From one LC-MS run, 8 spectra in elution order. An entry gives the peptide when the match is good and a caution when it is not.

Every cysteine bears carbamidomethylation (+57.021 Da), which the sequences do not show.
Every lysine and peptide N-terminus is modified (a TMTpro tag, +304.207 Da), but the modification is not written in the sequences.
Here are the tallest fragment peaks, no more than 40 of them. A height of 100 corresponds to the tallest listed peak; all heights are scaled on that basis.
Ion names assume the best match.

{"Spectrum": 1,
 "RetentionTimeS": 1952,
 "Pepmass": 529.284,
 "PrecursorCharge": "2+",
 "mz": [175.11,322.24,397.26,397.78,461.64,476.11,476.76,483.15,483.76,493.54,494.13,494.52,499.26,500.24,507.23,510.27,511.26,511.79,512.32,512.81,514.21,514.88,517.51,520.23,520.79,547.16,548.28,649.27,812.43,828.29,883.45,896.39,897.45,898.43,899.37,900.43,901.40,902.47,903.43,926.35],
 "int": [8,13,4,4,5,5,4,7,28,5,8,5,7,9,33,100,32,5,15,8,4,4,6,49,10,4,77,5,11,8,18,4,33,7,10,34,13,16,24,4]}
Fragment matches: 175.11 is y1 | 510.27 is y4 | 548.28 is b3 | 649.27 is b4 | 812.43 is b5 | 883.45 is b6 | 511.26 is y4 13C
Ranking:
1. AGDTYAR (possible, 40%)

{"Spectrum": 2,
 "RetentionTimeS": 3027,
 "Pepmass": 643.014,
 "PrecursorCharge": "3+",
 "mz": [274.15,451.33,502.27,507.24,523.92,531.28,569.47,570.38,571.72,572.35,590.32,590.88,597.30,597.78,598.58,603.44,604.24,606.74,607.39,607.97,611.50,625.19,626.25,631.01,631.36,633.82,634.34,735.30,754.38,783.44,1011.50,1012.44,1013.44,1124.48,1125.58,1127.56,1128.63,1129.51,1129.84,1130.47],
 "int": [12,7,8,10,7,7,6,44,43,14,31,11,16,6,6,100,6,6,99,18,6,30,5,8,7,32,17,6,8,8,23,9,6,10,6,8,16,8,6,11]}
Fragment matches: nothing assigned
Ranking: no confident match

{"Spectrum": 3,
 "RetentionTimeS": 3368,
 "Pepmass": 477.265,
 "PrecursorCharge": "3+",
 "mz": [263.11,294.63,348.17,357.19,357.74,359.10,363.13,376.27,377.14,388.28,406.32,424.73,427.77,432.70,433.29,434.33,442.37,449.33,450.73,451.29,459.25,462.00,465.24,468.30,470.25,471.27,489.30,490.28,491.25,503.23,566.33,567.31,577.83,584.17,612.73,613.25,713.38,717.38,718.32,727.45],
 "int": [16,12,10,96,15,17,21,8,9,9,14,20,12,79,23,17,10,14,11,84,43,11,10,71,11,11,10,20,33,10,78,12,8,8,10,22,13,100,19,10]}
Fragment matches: 451.29 is y1 | 566.33 is y2 | 713.38 is y3 | 357.19 is y3^2 | 470.25 is y5^2 | 491.25 is b2 | 717.38 is b4 | 359.10 is b4^2 | 432.70 is b5^2 | 490.28 is b6^2 | 567.31 is y2 13C | 718.32 is b4 13C
Ranking:
1. DAPEFDK (likely, 80%)

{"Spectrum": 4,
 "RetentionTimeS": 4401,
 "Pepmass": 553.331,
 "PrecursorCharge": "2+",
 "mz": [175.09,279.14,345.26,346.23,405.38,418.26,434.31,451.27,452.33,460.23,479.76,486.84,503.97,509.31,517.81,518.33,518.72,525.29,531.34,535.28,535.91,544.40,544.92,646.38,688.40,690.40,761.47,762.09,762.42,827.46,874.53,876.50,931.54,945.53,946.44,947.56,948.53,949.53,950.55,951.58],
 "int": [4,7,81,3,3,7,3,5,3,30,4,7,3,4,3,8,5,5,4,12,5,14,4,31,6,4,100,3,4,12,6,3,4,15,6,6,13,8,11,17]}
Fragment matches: 175.09 is y1 | 345.26 is y3 | 460.23 is y4 | 688.40 is y6 | 418.26 is b1 | 531.34 is b2 | 646.38 is b3 | 761.47 is b4 | 874.53 is b5 | 931.54 is b6 | 544.40 is precursor-18^2
Ranking:
1. LLDDIGR (probable, 85%)
Theoretical neutral mass: 1104.6464 Da; Bond coverage: 6 of 6; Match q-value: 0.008

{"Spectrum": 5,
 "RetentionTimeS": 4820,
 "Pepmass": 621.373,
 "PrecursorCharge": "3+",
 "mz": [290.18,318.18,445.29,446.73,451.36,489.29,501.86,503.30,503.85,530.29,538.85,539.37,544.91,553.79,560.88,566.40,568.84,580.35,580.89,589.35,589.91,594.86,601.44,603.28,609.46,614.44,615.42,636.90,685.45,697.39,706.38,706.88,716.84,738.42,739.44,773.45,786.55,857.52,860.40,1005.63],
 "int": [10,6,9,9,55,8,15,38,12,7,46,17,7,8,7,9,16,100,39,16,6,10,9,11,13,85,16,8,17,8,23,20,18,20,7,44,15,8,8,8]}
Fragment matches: nothing assigned
Ranking: none found

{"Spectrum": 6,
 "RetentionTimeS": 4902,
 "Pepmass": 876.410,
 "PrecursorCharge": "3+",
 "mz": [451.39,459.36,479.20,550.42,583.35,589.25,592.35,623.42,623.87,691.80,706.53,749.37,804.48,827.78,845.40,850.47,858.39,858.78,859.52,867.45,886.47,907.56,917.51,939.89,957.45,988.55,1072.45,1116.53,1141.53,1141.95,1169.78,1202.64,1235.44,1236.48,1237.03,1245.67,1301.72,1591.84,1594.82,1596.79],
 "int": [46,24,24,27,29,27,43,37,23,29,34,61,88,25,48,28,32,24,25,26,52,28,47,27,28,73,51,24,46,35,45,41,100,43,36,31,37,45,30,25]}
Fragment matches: nothing assigned
Ranking: no confident match

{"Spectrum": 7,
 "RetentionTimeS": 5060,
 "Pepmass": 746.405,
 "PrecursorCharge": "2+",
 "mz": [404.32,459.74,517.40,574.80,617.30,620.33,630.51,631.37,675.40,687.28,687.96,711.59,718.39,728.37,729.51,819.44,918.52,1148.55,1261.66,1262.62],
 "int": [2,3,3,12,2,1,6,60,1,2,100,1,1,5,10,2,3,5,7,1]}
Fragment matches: 631.37 is b4
Ranking:
1. AAALAACANAAGR (unlikely, 25%)

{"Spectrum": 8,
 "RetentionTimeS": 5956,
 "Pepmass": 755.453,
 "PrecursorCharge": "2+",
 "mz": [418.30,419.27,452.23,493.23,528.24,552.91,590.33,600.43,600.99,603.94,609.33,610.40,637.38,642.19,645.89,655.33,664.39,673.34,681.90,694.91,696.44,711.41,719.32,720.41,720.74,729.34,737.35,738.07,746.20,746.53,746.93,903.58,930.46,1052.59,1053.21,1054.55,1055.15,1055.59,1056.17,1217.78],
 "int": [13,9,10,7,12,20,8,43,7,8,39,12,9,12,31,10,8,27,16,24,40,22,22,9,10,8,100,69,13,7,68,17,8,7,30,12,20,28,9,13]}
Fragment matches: nothing assigned
Ranking: unknown

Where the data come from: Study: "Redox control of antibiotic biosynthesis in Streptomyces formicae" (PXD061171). Sample: Streptomyces formicae. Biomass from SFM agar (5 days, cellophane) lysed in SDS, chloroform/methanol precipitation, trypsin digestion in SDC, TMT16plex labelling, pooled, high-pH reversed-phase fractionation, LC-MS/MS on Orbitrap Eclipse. Experimental condition: material: whole-cell biomass; medium: SFM agar; time: 5 days growth. For digestion, trypsin was used. How were the spectra acquired? On Orbitrap Eclipse, using CID. Expect fragment mass errors of up to 0.5 m/z.